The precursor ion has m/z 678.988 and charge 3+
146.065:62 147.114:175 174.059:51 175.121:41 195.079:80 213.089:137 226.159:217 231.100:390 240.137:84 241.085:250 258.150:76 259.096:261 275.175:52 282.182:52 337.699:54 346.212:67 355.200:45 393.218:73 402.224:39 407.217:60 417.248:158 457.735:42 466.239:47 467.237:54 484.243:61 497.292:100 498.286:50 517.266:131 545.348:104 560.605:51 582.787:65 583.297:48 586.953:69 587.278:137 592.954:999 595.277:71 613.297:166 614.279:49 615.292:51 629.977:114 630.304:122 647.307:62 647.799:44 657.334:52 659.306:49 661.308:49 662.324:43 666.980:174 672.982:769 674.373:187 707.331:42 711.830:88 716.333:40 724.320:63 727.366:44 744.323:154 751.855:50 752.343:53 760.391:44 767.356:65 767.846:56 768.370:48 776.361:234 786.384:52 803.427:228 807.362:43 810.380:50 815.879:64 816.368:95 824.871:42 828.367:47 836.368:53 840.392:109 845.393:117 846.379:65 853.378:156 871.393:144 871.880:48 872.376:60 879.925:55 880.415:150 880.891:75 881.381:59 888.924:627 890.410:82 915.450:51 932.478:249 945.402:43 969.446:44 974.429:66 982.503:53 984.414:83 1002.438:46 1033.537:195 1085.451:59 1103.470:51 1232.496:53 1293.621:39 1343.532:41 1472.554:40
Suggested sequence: EEPKEEEMTEEEKAAQK
Assignment confidence: very high
PTMs: none
Protein's organism: Homo sapiens
Residues the ladder does not order: none
Assignments:
  592.954 y15³⁺
  672.982 parent-H2O³⁺
  888.924 y15²⁺
  231.100 a2
  259.096 b2
  241.085 b2-H2O
  932.478 y8
  776.361 y13²⁺
  803.427 y7
  226.159 PK internal
  1033.537 y9
  147.114 y1
  613.297 b5
  417.248 y4
  853.378 b7-H2O
  880.415 y15-NH3²⁺
  871.393 b7
  517.266 y9²⁺
  840.392 y14²⁺
  545.348 y5
  711.830 y12²⁺
  984.414 b8-H2O
  258.150 y2-NH3
  880.891 b15²⁺
  393.218 y7-H2O²⁺
  595.277 b5-H2O
  346.212 y3
  974.429 a8
  582.787 y10²⁺
  767.356 y13-H2O²⁺
  724.320 b6-H2O
  647.307 y11²⁺
  484.243 b4
  872.376 b15-NH3²⁺
  1085.451 b9-H2O
  767.846 y13-NH3²⁺
  879.925 y15-H2O²⁺
  337.699 y6²⁺
  1232.496 b10
  836.368 b14-H2O²⁺
  275.175 y2
  1103.470 b9
  560.605 y14³⁺
  915.450 y8-NH3
  871.880 b15-H2O²⁺
  466.239 b4-H2O
  1002.438 b8
  355.200 EPK internal
  457.735 y8-H2O²⁺
  1343.532 b11-H2O
  1293.621 y11
  402.224 y7²⁺

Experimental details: The biological material was derived from Homo sapiens. Recorded for this sample: strain: HK-2; material: cells. The digest was prepared with trypsin. Instrument: Q Exactive (fragmentation by HCD).